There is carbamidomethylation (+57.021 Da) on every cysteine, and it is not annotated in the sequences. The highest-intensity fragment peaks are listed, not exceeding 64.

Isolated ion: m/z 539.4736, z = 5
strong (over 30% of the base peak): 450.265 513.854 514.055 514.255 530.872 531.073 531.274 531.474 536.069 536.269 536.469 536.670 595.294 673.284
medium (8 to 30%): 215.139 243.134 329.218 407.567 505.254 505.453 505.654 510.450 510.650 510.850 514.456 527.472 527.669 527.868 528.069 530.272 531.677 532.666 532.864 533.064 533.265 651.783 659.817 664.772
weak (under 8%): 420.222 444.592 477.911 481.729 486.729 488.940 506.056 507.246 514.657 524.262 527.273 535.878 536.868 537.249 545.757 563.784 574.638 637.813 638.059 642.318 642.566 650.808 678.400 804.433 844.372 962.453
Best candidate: (carb)-KRDREEDEEDAYERRKLERK (toss-up)
Observed mass: 2692.332 Da
Explained peaks:
- prec-NH3^5+ 13C, 536.269
- prec-NH3^5+ 13C2, 536.469
- y10^3+, 450.265
- prec-NH3^5+, 536.069
- prec-NH3^5+ 13C3, 536.670
- b10^2+, 673.284
- b10-NH3^2+, 664.772
- y19^5+ 13C, 505.453
- y19^5+, 505.254
- y7^3+, 329.218
- y19^5+ 13C2, 505.654
- b7^2+, 486.729
- y13^3+, 574.638

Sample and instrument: Derived from Homo sapiens. Conditions of this sample: strain: U2OS; treatment: untreated; time: 0 h; extract: His10-SUMO-2 conjugate purification (denaturing). The protein sample was treated with trypsin for digestion. Fragmentation mode: HCD.